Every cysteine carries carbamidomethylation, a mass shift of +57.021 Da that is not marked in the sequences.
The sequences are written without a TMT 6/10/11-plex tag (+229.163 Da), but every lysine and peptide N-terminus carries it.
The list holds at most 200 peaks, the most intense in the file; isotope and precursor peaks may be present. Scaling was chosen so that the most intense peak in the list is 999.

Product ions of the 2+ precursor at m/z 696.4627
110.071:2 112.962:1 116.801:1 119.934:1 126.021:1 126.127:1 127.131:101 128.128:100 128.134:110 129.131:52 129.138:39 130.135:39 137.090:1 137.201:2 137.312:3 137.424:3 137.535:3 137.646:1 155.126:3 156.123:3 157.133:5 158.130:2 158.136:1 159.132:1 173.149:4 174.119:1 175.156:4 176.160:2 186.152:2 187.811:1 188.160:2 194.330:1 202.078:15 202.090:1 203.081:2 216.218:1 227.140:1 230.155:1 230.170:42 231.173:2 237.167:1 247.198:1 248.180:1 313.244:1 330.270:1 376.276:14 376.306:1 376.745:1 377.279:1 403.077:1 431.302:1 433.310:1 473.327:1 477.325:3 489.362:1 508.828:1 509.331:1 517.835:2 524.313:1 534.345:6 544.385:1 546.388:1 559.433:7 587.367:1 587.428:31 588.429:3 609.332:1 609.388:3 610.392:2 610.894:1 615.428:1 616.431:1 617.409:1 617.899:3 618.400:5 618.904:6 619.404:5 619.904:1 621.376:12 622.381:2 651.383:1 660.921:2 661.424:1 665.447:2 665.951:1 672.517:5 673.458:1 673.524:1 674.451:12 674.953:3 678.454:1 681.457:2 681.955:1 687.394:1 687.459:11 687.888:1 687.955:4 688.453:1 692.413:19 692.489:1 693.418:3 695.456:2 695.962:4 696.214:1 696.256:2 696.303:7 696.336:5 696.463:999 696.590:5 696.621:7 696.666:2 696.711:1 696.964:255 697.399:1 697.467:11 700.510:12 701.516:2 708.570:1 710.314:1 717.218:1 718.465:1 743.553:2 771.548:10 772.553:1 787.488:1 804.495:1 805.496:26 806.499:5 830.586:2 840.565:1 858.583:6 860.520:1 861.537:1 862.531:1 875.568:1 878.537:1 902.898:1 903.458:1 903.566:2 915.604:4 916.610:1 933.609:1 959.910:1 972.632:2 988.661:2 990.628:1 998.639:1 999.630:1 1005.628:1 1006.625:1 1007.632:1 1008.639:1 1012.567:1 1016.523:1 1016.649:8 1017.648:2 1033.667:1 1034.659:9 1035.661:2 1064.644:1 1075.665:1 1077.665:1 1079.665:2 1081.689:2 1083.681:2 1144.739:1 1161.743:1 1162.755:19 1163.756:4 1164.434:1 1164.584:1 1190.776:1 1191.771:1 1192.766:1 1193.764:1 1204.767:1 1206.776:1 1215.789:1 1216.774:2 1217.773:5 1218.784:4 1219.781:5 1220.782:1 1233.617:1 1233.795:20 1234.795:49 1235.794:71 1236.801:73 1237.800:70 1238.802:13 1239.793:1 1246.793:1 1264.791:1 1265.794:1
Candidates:
- KIASGTK - high
Calculated monoisotopic mass: 1390.9116 Da
Precursor mass error: -0.6 ppm
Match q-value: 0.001
Residues the ladder does not order: none
Fragment annotation: parent^2+ (696.463); tag reporter (128.134); tag reporter (127.131); tag reporter (128.128); tag reporter (129.131); cleaved tag (230.170); tag reporter (130.135); tag reporter (129.138); b1 (587.428); y6 (805.496); y5 (692.413); y1 (376.276); b2 (700.510); y4 (621.376); parent-18^2+ (687.459); b3 (771.548); b6 (1016.649); a1 (559.433); y3 (534.345); b4 (858.583); y6 isotope (806.499); a2 (672.517); parent-18^2+ isotope (687.955); b5 (915.604); y5 isotope (693.418); y2 (477.325); b1 isotope (588.429); a6 (988.661); b2 isotope (701.516); a4 (830.586); cleaved tag isotope (231.173); y4 isotope (622.381); b6 isotope (1017.648); a3 (743.553); b3 isotope (772.553); b4-18 (840.565); y1 isotope (377.279); parent-18^2+ 2nd isotope (688.453); b6^2+ (508.828); a2 isotope (673.524); b5 isotope (916.610); y6-18 (787.488); b6^2+ isotope (509.331); b6-18 (998.639); b6-17 (999.630); tag reporter (126.127)

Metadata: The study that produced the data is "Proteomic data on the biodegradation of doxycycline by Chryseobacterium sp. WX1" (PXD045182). Sample source (organism): Chryseobacterium sp. P567. Sample details: strain: WX1; material: cells; time: 24 h; medium: doxycycline degradation medium. Proteins were subjected to digestion with trypsin. Fragment spectra were generated by HCD and measured on Orbitrap Exploris 480.